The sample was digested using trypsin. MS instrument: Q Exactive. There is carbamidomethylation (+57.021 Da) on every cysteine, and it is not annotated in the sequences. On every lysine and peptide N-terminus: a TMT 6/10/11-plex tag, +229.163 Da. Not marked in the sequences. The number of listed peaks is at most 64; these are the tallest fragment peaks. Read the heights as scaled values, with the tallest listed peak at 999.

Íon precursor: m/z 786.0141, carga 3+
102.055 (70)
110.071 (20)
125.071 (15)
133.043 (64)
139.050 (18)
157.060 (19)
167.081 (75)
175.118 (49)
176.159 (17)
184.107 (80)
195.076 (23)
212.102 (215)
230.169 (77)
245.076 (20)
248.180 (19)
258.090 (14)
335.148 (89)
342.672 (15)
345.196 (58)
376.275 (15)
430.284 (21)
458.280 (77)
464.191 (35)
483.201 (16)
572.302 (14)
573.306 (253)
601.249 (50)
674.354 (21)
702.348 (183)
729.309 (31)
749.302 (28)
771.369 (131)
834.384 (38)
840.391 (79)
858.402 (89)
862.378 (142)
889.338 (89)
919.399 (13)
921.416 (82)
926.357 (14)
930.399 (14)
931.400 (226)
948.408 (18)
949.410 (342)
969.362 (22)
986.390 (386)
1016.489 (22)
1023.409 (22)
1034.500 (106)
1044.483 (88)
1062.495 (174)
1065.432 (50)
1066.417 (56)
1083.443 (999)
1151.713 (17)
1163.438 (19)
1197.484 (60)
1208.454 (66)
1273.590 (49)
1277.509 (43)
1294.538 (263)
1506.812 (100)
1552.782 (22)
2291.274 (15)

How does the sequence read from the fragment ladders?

Taking the precursor at m/z 786.0141 with its charge of 3+, we get a neutral mass of 2355.020 Da.

y ladder from the C-terminus, baseline water + proton = 19.018:
y1 175.118: +156.100 = R
y2 335.148: +160.030 = C(+57.02)
y3 464.191: +129.043 = E
y4 601.249: +137.058 = H
y5 729.309: +128.060 = Q
y6 889.338: +160.029 = C(+57.02)
y7 986.390: +97.052 = P
y8 1083.443: +97.053 = P
y9 1197.484: +114.041 = N
y10 1294.538: +97.054 = P
Going from the last y ion to the whole peptide (MH+): 1061.49 = an open gap

The b series goes from the N-terminus, and its starting value is a proton (1.007):
b1 345.196: +344.189 = D with the terminal +229.16
b2 458.280: +113.084 = L/I
b3 573.306: +115.026 = D
b4 702.348: +129.042 = E
b5 862.378: +160.030 = C(+57.02)
b6 949.410: +87.032 = S
b7 1062.495: +113.085 = L/I
b9 1273.590: +211.095 = perhaps N + P (order unknown)

It matches DIDECSLPNPPCQHECR, which is 2355.024 Da by calculation. Telling L from I takes more than these masses.

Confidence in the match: 99%
Peak annotations:
mz,ion
175.118,y1
335.148,y2
464.191,y3
601.249,y4
729.309,y5
889.338,y6
986.390,y7
1083.443,y8
1197.484,y9
1294.538,y10
345.196,b1
458.280,b2
573.306,b3
702.348,b4
862.378,b5
949.410,b6
1062.495,b7
1273.590,b9
969.362,y7-NH3
1065.432,y8-H2O
1066.417,y8-NH3
1277.509,y10-NH3
931.400,b6-H2O
1044.483,b7-H2O
430.284,a2
674.354,a4
834.384,a5
921.416,a6
1034.500,a7
184.107,internal PN-CO
212.102,internal PN
245.076,internal DE
258.090,internal PC
483.201,internal PPCQ
749.302,internal PPCQHE
102.055,E immonium
110.071,H immonium
133.043,C(cam) immonium
230.169,whole tag